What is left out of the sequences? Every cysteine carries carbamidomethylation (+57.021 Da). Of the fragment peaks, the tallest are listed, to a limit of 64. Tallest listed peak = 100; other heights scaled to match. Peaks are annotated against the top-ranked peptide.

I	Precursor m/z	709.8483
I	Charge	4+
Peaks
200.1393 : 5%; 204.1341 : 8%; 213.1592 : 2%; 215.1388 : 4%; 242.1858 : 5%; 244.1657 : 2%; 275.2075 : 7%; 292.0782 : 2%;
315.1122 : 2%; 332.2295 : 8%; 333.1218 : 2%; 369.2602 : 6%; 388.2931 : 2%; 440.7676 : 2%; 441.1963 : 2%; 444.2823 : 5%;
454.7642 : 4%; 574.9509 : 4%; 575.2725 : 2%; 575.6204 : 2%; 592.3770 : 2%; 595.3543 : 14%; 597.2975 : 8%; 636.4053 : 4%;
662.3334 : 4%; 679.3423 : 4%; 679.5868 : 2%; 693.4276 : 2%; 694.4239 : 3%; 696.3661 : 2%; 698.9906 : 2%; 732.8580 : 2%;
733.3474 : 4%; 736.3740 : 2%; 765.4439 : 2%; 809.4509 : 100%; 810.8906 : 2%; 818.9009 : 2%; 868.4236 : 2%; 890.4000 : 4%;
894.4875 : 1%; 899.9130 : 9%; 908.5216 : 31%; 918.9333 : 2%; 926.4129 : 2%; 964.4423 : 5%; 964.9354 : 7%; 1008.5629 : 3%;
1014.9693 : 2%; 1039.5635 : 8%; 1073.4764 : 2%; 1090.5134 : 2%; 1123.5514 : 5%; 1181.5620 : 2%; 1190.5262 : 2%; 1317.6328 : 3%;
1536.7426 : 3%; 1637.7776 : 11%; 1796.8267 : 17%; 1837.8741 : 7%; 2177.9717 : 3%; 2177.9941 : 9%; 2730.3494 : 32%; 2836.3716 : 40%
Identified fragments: no ion series assigned
What it could be: unknown

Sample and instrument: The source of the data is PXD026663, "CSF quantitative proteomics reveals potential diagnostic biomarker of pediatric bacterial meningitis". Source species: Homo sapiens. Experimental condition: material: cerebrospinal fluid. Protein cleavage by trypsin. The experiment used Q Exactive as its mass spectrometer. Fragments with a clear isotope pattern were recalculated as singly charged ions.